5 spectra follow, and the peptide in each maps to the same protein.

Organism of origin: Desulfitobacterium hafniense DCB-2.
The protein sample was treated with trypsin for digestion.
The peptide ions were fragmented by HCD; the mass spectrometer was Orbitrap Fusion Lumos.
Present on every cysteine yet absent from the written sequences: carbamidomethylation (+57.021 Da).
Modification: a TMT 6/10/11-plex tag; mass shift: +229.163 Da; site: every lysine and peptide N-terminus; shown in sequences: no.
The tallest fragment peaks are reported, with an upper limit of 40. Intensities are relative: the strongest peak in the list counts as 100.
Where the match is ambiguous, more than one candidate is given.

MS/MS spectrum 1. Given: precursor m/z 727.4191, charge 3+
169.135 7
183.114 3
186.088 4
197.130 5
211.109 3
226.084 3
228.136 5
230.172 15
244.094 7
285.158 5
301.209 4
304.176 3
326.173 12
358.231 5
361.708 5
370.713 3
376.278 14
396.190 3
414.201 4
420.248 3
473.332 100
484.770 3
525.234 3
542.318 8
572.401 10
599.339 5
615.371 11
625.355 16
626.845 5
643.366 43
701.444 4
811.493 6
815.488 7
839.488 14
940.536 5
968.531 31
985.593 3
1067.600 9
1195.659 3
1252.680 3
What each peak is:
- y1 +K, 376.28
- y2 +P, 473.33
- y3 +V, 572.40
- y4 +E, 701.44
- y5 +N, 815.49
- y7 +GL, 985.59
- b1 +A, 301.21
- b2 +G, 358.23
- b4 +PS, 542.32
- b5 +T, 643.37
- b7 +PV, 839.49
- b8 +E, 968.53
- b9 +V, 1067.60
- b10 +Q, 1195.66
- b11 +G, 1252.68
- b5-H2O, 625.36
- a5, 615.37
- a7, 811.49
- a8, 940.54
- internal PV-CO, 169.14
- internal QG, 186.09
- internal PV, 197.13
- internal NE-H2O, 226.08
- internal VQ, 228.14
- internal NE, 244.09
- internal VQG, 285.16
- internal PVE, 326.17
- internal EVQG, 414.20
- tag ion, 230.17
Interpretation: AGPSTPVEVQGLNEVPK (0.99)

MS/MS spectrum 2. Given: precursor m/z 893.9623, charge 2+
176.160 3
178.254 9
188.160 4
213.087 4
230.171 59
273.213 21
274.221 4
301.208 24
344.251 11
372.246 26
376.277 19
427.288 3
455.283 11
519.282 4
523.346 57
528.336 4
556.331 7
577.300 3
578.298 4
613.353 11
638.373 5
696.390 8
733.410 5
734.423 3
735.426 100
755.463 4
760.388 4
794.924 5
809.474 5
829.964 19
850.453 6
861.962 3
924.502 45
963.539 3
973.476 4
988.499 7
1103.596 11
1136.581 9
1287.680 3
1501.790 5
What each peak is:
- y1 +K, 376.28
- y2 +F, 523.35
- y3 +D, 638.37
- y4 +P, 735.43
- y5 +D, 850.45
- y6 +L, 963.54
- b1 +A, 301.21
- b2 +A, 372.25
- b3 +M[Oxidation], 519.28
- y8-CH4SO, 1103.60
- b3-CH4SO, 455.28
- b4-CH4SO, 556.33
- b5-CH4SO, 613.35
- b6-CH4SO, 760.39
- b8-CH4SO, 988.50
- a1, 273.21
- a2, 344.25
- parent-CH4SO^2, 861.96
- internal DP, 213.09
- tag ion, 230.17
Interpretation: AAM[Oxidation]TGM[Oxidation]LDPDFK (0.99)

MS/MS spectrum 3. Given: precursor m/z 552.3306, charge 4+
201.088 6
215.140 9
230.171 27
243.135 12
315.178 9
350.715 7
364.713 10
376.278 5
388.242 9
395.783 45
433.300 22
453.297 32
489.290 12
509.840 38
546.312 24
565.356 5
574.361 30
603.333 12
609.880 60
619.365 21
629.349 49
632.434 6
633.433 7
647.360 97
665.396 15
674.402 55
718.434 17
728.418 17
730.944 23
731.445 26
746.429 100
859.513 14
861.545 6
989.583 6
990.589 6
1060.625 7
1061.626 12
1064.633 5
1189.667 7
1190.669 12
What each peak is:
- y1 +K, 376.28
- y2 +G, 433.30
- y3^2 +K, 395.78
- y4^2 +D, 453.30
- y5^2 +L, 509.84
- y6^2 +E, 574.36
- y7^2 +A, 609.88
- y8^2 +E, 674.40
- y9^2 +I, 730.94
- b2 +SA, 388.24
- b3 +T, 489.29
- b4 +G, 546.31
- b5 +T, 647.36
- b6 +V, 746.43
- b7 +I, 859.51
- y6-H2O^2, 565.36
- y8-H2O^2, 665.40
- b5-H2O, 629.35
- b6-H2O, 728.42
- a5, 619.37
- a6, 718.43
- internal EA, 201.09
- internal IE-CO, 215.14
- internal IE, 243.14
- tag ion, 230.17
- y9^2 M+1, 731.45
Interpretation: SATGTVIEAELDKGK (0.99)

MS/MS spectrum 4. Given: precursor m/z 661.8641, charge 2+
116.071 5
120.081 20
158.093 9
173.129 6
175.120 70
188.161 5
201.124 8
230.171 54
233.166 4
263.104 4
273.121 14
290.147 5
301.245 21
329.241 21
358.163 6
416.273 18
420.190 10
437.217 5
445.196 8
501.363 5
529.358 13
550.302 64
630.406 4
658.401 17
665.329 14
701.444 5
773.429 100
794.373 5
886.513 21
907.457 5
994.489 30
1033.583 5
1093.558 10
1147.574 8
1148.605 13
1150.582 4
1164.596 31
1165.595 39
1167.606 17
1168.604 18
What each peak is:
- y1 +R, 175.12
- y2 +D, 290.15
- y3 +F, 437.22
- y4 +L, 550.30
- y5 +D, 665.33
- y6 +E, 794.37
- y7 +L, 907.46
- y8 +S, 994.49
- b1 +V, 329.24
- b2 +S, 416.27
- b3 +L, 529.36
- b4 +E, 658.40
- b5 +D, 773.43
- b6 +L, 886.51
- b7 +F, 1033.58
- b8 +D, 1148.61
- y1-NH3, 158.09
- y2-NH3, 273.12
- y3-NH3, 420.19
- a1, 301.25
- a3, 501.36
- a4, 630.41
- internal SL-CO, 173.13
- internal SL, 201.12
- internal FD, 263.10
- internal LED, 358.16
- internal SLED, 445.20
- imm. F, 120.08
- tag ion, 230.17
Interpretation: VSLEDLFDR (0.99)

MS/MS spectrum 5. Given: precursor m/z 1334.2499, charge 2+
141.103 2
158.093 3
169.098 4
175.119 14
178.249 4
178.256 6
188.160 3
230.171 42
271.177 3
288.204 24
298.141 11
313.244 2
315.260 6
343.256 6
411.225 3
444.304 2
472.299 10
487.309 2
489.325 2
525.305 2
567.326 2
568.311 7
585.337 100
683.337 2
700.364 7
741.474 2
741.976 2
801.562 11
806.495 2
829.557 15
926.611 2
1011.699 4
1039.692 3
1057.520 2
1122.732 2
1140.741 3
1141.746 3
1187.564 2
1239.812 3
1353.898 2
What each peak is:
- y1 +R, 175.12
- y2 +L, 288.20
- y5 +PAE, 585.34
- y6 +D, 700.36
- y9 +IED, 1057.52
- b1 +I, 343.26
- b2 +E, 472.30
- b3 +K, 829.56
- b4 +P, 926.61
- b5 +I, 1039.69
- b6 +T, 1140.74
- b7 +V, 1239.81
- b9^2 +IE, 741.47
- y1-NH3, 158.09
- y2-NH3, 271.18
- y5-H2O, 567.33
- y5-NH3, 568.31
- y6-NH3, 683.34
- b6-H2O, 1122.73
- a1, 315.26
- a2, 444.30
- a3, 801.56
- a5, 1011.70
- internal PA-CO, 141.10
- internal PA, 169.10
- internal PAE, 298.14
- internal PAEL, 411.23
- internal EK, 487.31
- tag ion, 230.17
- b9^2 M+1, 741.98
- b6 M+1, 1141.75
Interpretation: IEKPITVIEEIEDDPAELR (0.99)

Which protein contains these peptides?
Translation initiation factor IF-2 (infB, Q24UI6).

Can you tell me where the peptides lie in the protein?
IEKPITVIEEIEDDPAELR (452-470), SATGTVIEAELDKGK (646-660), AGPSTPVEVQGLNEVPK (702-718), VSLEDLFDR (754-762), AAMTGMLDPDFK (862-873).

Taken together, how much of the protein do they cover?
72 of the 971 residues, or 7%.